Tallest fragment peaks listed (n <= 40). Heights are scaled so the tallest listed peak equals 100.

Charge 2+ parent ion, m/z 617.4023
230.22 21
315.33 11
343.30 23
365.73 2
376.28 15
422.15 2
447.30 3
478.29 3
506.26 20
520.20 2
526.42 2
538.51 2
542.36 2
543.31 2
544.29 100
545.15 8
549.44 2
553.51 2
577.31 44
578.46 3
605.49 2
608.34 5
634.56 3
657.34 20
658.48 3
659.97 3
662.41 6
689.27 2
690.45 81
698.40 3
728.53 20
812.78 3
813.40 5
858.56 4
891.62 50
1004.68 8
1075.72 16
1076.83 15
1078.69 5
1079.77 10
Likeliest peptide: [TMT6plex]-IYALPAK[TMT6plex] [0.99]
Modified residues: a TMT 6/10/11-plex tag on the N-terminus and a TMT 6/10/11-plex tag on K7; Molecular formula: C54[13C]8H102N10[15N]2O13; Calculated mass: 1232.7898 Da; Error: +0.2 ppm; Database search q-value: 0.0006; From protein: Dipeptidyl-peptidase 4 (PAPYR_119, A0ABQ8UZB7); Protein positions: 362-368; Species: Paratrimastix pyriformis
Explained peaks: 544.29 [y3], 690.45 [b4], 891.62 [y6], 577.31 [b3], 343.30 [b1], 728.53 [y5], 657.34 [y4], 506.26 [b2], 376.28 [y1], 315.33 [a1], 545.15 [y3 M+1], 662.41 [a4], 608.34 [precursor-H2O^2], 858.56 [b6], 447.30 [y2], 478.29 [a2], 658.48 [y4 M+1], 578.46 [b3 M+1], 549.44 [a3], 526.42 [y3-H2O]

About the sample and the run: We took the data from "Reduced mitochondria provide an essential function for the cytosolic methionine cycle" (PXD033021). The sample was obtained from Paratrimastix pyriformis. The sample: material: cells; tmt channels: differential centrifugation subcellular fractions (LOPIT). Proteins were proteolysed with trypsin. Spectra were acquired by CID fragmentation; the instrument was Orbitrap Fusion. Fragment tolerance: 0.5 m/z.